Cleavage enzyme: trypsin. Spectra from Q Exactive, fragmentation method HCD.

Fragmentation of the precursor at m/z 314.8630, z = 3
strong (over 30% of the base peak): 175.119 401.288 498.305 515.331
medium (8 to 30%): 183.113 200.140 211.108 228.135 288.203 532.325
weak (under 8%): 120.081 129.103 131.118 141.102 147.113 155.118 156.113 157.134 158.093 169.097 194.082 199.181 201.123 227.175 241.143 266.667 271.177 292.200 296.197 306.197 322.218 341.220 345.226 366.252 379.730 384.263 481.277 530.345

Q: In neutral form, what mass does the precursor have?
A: 941.567 Da, found by subtracting 1.00728 from the m/z and multiplying the difference by 3.

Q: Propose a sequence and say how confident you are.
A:
1) ALDLK(+57.02)GLR, probability 90%
2) KALDNILR, probability 5%
More than one peptide fits the precursor and some of the fragments.

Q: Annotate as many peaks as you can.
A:
175.119	y1
288.203	y2
271.177	y2-NH3
345.226	y3
157.134	a2
322.218	y5^2
530.345	y4
158.093	y1-NH3
379.730	y6^2

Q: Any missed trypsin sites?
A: Missed cleavages: none.

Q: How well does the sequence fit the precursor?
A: Referenced to the computed m/z of 314.8625, the error is +1.4 ppm.